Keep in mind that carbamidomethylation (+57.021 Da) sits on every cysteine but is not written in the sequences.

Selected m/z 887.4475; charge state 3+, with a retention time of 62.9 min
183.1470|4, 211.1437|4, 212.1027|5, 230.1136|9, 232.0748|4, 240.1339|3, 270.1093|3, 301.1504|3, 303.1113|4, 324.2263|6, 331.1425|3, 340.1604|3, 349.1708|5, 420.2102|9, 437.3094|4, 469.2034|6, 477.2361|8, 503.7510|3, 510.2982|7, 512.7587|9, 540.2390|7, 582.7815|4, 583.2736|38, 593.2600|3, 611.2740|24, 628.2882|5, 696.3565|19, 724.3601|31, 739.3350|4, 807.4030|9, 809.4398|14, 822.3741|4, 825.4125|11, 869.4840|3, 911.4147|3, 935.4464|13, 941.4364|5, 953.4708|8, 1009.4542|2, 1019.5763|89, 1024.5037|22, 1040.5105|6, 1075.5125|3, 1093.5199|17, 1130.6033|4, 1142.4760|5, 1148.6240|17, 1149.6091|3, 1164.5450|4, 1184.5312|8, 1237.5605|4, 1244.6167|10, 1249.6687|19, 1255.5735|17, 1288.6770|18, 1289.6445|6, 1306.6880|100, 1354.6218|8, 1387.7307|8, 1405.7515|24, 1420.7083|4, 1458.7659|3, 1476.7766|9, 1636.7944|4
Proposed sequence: TTHEAAITQACAVGTEPLLIYASDK (99%)
Modified residues: only the fixed ones | Precursor error: +1.6 ppm | Cleavages seen: 19 of 24 | Species: Sordaria macrospora
Peak assignments:
183.15 → internal PL-CO
211.14 → internal PL
212.10 → internal TQ-H2O
230.11 → internal TQ
232.07 → internal AC
301.15 → internal TQA
303.11 → internal ACA
324.23 → internal PLL
331.14 → internal CAV
340.16 → b3
349.17 → y3
420.21 → y4
437.31 → internal PLLI
469.20 → b4
477.24 → b9^2
503.75 → b10-H2O^2
510.30 → y9^2
512.76 → b10^2
540.24 → b5
583.27 → y5
593.26 → b6-H2O
611.27 → b6
628.29 → b12^2
696.36 → y6
724.36 → b7
807.40 → b8-H2O
809.44 → y7
825.41 → b8
935.45 → b9-H2O
953.47 → b9
1019.58 → y9
1024.50 → b10
1130.60 → y10-H2O
1148.62 → y10
1184.53 → b11
1237.56 → b12-H2O
1249.67 → y11
1255.57 → b12
1288.68 → y12-H2O
1289.64 → y12-NH3
1306.69 → y12
1354.62 → b13
1387.73 → y13-H2O
1405.75 → y13
1458.77 → y14-H2O
1476.78 → y14

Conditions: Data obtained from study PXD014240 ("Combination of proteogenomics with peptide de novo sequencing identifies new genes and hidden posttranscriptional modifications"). The biological source of the sample is Sordaria macrospora. Experimental condition: strain: R19027 (wild type); genotype: wild type; genome: PRJNA391581; material: mycelium; time: 7 days; medium: BMM liquid medium; method: trypsin digestion, pH 8. The enzyme used for digestion was trypsin.